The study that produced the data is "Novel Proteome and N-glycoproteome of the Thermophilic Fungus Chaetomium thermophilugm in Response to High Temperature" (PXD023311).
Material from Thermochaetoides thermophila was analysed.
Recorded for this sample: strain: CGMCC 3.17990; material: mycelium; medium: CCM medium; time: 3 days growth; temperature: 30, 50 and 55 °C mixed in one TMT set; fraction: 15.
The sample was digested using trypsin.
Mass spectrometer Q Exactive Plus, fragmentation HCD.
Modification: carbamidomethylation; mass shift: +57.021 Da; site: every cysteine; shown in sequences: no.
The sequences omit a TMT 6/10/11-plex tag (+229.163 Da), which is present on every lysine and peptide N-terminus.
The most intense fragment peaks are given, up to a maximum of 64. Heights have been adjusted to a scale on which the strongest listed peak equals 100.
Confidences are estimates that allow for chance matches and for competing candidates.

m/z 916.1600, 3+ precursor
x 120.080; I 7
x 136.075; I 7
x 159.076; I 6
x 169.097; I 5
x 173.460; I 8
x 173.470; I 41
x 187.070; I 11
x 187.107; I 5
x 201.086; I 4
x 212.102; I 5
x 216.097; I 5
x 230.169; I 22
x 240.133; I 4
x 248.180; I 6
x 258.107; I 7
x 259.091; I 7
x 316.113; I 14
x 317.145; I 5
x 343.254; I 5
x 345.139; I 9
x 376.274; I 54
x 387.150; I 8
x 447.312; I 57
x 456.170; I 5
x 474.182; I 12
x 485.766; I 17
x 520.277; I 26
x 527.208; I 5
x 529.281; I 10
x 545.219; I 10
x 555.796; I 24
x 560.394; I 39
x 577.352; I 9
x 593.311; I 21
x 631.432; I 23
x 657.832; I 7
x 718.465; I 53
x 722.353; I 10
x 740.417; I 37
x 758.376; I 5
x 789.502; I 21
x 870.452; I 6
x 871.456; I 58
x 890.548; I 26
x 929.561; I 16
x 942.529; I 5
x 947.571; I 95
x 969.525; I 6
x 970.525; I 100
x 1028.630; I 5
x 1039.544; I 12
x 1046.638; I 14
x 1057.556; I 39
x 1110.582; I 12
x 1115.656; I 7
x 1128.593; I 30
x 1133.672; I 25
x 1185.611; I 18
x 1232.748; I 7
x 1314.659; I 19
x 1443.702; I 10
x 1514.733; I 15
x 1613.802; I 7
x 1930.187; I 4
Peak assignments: y1 376.27, y2 447.31, y3 560.39, y4 631.43, y5 718.47, y6 789.50, y7 890.55, y8 947.57, y9 1046.64, y10 1133.67, y11 1232.75, b1 343.25, b3 577.35, b4 740.42, b5 871.46, b6 970.53, b7 1057.56, b8 1128.59, b9 1185.61, b10 1314.66, b11 1443.70, b12 1514.73, b13 1613.80, y8-H2O 929.56, y9-H2O 1028.63, y10-H2O 1115.66, b7-H2O 1039.54, b8-H2O 1110.58, a6 942.53, int. SA 159.08, int. VS-H2O 169.10, int. GE 187.07, int. VS 187.11, int. EA 201.09, int. SAG 216.10, int. AGE 258.11, int. EE 259.09, int. GEE 316.11, int. GTAS 317.15, int. SAGE 345.14, int. AGEE 387.15, immonium F 120.08, immonium Y 136.08, intact tag 230.17
Best hit: LSFYMVSAGEEAVSVGTASALAK
Conf.: almost certain, 99%
Mods: only the fixed ones; Molecular formula: C117[13C]8H202N26[15N]2O38S; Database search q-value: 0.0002